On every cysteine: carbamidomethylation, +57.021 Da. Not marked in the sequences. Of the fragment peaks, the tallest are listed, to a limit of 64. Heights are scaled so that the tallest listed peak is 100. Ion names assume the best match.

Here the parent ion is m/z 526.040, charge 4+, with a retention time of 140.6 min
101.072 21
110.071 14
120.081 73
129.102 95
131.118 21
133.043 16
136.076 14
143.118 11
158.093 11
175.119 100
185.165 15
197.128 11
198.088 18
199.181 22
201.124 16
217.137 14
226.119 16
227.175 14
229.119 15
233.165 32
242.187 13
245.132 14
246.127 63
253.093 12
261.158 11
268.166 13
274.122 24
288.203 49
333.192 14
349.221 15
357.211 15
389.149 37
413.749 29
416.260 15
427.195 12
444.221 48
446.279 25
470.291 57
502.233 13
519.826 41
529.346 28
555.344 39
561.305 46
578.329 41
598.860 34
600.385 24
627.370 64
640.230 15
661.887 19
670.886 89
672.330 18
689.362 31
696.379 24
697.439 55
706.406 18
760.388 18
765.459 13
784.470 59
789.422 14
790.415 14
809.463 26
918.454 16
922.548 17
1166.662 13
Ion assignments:
mz,ion
175.12,y1
444.22,y4
357.21,y6++
413.75,y7++
470.29,y8++
519.83,y9++
555.34,y10++
598.86,y11++
627.37,y12++
670.89,y13++
706.41,y14++
333.19,b3
446.28,b4
561.31,b5
689.36,b6
158.09,y1-NH3
427.20,y4-NH3
696.38,y6-NH3
809.46,y7-NH3
922.55,y8-NH3
661.89,y13-H2O++
672.33,b6-NH3
199.18,internal-LL-CO
201.12,internal-LD-CO
227.18,internal-LL
229.12,internal-LD
233.17,internal-FL-CO
261.16,internal-FL
101.07,imm(Q)
120.08,imm(F)
Sequence: KGFLDQASGSAVLLLRPGDR with an M+1 precursor - favoured / KGFLDQ(deam)ASGSAVLLLRPGDR - outside chance
Source protein: Collagen alpha-1(VIII) chain (COL8A1, P27658)
Species: Homo sapiens

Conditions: In terms of species, the sample is from Homo sapiens. Recorded for this sample: material: primary fibroblasts; treatment: interleukin 1-beta; extract: cytoplasmic fraction; method: Q Exactive, data-dependent, label-free. Cleaved with trypsin. Ions fragmented via HCD.